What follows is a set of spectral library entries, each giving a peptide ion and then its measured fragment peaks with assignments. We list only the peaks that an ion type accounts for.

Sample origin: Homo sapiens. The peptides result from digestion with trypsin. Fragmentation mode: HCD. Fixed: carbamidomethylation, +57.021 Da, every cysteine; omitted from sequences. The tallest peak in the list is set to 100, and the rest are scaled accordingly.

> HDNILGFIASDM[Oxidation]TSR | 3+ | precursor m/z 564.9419
110.072 9 imm. H
120.082 83 imm. F
157.135 5 int IA-CO
159.078 3 int AS
175.120 10 y1
185.130 4 int IA
245.126 3 y2-NH3
253.095 12 b2
262.153 10 y2
297.158 4 b5 2+
318.183 3 int LGF
325.668 5 b6 2+
343.163 3 int DNI
345.192 4 y3-H2O
346.173 3 y3-NH3
349.128 13 b3-H2O
363.201 15 y3
367.138 13 b3
446.239 48 y4-CH4SO
452.228 13 a4
462.212 4 b4-H2O
480.224 43 b4
492.226 4 y4-H2O
510.238 27 y4
561.266 22 y5-CH4SO
575.299 3 b5-H2O
576.285 3 b5-NH3
593.309 16 b5
622.338 7 a6
625.265 20 y5
632.321 8 b6-H2O
633.305 16 b6-NH3
648.299 63 y6-CH4SO
650.330 100 b6
694.284 3 y6-H2O
712.298 58 y6
719.337 92 y7-CH4SO
765.324 11 y7-H2O
769.404 19 a7
779.389 10 b7-H2O
780.375 25 b7-NH3
783.335 61 y7
797.399 87 b7
832.422 11 y8-CH4SO
896.420 7 y8
910.483 9 b8
Conf.: 99%

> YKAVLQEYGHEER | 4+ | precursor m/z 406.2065
110.072 36 imm. H
136.076 100 imm. Y
158.093 10 y1-NH3
167.094 15 int GH-CO
175.120 51 y1
195.090 16 int GH
267.110 9 int HE
275.140 10 b2-NH3
285.636 57 y4 2+
292.167 18 b2
299.209 14 int KAV
304.163 85 y2
314.147 42 y5 2+
341.220 8 int VLQ
343.203 12 b6-H2O 2+
345.192 8 b3-H2O
363.204 14 b3
395.680 27 y6 2+
412.294 7 int KAVL
415.196 16 y3-H2O
433.206 74 y3
434.278 9 a4
445.246 7 b4-NH3
451.196 39 y7-H2O 2+
462.273 37 b4
515.226 17 y8-H2O 2+
515.719 50 y8-NH3 2+
570.265 35 y4
575.358 8 b5
627.286 71 y5
790.351 28 y6
919.394 7 y7
Conf.: 99%

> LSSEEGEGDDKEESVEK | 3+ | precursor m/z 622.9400
102.055 45 imm. E
129.102 40 y1-H2O
130.086 18 y1-NH3
147.113 35 y1
157.061 26 int SS-H2O
159.076 9 int EG-CO
169.061 10 int EG-H2O
173.128 74 a2
175.072 26 int SS
183.114 17 b2-H2O
187.072 10 int EG
189.087 24 int SE-CO
199.071 24 int SE-H2O
201.123 58 b2
217.082 40 int SE
241.082 26 int EE-H2O
258.145 27 y2-H2O
259.092 29 int EE
270.145 9 b3-H2O
276.155 43 y2
462.254 8 y4
482.234 9 y8 2+
568.257 9 y10 2+
661.292 48 y12 2+
716.804 29 y13-H2O 2+
720.339 17 y6
725.810 36 y13 2+
781.335 19 y14-H2O 2+
790.329 25 y14 2+
833.850 100 y15 2+
868.354 25 y16-H2O 2+
877.368 100 y16 2+
1135.495 25 y10
1321.562 18 y12
Conf.: 99%